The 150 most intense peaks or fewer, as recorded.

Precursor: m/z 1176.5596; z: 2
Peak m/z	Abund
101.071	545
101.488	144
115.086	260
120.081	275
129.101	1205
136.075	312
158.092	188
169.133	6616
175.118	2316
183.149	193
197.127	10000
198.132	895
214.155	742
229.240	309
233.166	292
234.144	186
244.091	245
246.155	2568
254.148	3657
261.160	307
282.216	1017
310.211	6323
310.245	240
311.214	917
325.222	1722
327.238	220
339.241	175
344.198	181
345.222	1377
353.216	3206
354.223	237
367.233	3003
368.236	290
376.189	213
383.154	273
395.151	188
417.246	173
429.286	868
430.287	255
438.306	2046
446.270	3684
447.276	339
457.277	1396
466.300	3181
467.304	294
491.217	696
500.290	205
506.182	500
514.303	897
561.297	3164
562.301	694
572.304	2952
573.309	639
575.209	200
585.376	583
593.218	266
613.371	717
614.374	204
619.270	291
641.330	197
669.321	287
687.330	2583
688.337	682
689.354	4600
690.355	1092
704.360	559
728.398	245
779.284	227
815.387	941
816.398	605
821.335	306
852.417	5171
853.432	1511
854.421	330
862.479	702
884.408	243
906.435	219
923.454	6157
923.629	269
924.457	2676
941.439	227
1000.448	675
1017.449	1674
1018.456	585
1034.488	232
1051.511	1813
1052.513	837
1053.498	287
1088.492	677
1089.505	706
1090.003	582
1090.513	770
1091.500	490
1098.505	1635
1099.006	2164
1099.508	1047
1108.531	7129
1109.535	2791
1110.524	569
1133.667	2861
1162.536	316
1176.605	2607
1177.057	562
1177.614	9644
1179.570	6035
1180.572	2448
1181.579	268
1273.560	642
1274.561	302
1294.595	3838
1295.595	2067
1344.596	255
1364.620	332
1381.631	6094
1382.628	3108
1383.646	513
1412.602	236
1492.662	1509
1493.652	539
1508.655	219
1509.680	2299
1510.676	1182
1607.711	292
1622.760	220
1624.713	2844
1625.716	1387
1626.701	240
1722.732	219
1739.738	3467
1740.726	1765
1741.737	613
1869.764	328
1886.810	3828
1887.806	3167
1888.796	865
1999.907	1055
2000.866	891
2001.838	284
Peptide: GVPVIFDDQSDAGQAYQDTVAR
Certainty: 99%
Modifications: none; Formula: C101H154N28O37; Matched intensity: 77%; Cleavages seen: 20 of 21; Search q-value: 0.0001; Protein match: Septum site-determining protein MinD (VC_1960, Q9KQN8); Species: Vibrio cholerae; Order not shown by the fragments: G1-V2
Fragment matches: 101.071 [immonium Q] | 120.081 [immonium F] | 129.101 [a2] | 136.075 [immonium Y] | 158.092 [y1-NH3] | 169.133 [int. VP-CO] | 175.118 [y1] | 197.127 [int. VP] | 198.132 [int. VP iso1] | 233.166 [int. IF-CO] | 244.091 [int. DQ] | 246.155 [y2] | 254.148 [b3] | 261.160 [int. IF] | 310.211 [int. PVI] | 311.214 [int. PVI iso1] | 325.222 [a4] | 345.222 [y3] | 353.216 [b4] | 354.223 [b4 iso1] | 438.306 [a5] | 446.270 [y4] | 447.276 [y4 iso1] | 457.277 [int. PVIF] | 466.300 [b5] | 467.304 [b5 iso1] | 506.182 [int. FDDQ] | 561.297 [y5] | 562.301 [y5 iso1] | 572.304 [int. PVIFD] | 573.309 [int. PVIFD iso1] | 585.376 [a6] | 613.371 [b6] | 614.374 [b6 iso1] | 687.330 [int. PVIFDD] | 688.337 [int. PVIFDD iso1] | 689.354 [y6] | 690.355 [y6 iso1] | 728.398 [b7] | 852.417 [y7] | 906.435 [y8-NH3] | 923.454 [y8] | 924.457 [y8 iso1] | 1000.448 [y18++] | 1034.488 [y9-NH3] | 1051.511 [y9] | 1052.513 [y9 iso1] | 1089.505 [y20-H2O++] | 1090.003 [y20-H2O++ iso1] | 1090.513 [y20-H2O++ iso2] | 1091.500 [y10-NH3] | 1098.505 [y20++] | 1099.006 [y20++ iso1] | 1099.508 [y20++ iso2] | 1108.531 [y10] | 1109.535 [y10 iso1] | 1162.536 [y11-NH3] | 1179.570 [y11] | 1180.572 [y11 iso1] | 1181.579 [y11 iso2] | 1294.595 [y12] | 1295.595 [y12 iso1] | 1381.631 [y13] | 1382.628 [y13 iso1] | 1492.662 [y14-NH3] | 1509.680 [y14] | 1510.676 [y14 iso1] | 1624.713 [y15] | 1625.716 [y15 iso1] | 1739.738 [y16] | 1869.764 [y17-NH3] | 1886.810 [y17] | 1887.806 [y17 iso1] | 1888.796 [y17 iso2]

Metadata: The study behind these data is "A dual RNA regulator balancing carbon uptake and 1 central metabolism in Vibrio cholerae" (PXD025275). The biological source of the sample is Vibrio cholerae O1 biovar El Tor str. N16961. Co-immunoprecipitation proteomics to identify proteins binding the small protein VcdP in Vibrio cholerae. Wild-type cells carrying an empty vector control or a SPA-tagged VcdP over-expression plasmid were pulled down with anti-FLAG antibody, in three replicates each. Anti-FLAG co-immunoprecipitation from mid-log LB cultures; SP3 cleanup, reduction, alkylation, trypsin digestion; nanoLC on Acclaim PepMap C18 (50 cm) coupled to Q Exactive Plus; Proteome Discoverer SequestHT search. The sample: material: cell lysate immunoprecipitate; genotype: wild type with SPA-tagged vcdP over-expression plasmid; treatment: anti-FLAG pull-down; medium: LB; time: mid-log phase. Proteolytic enzyme: trypsin. Instrument: Q Exactive Plus; fragmentation: HCD.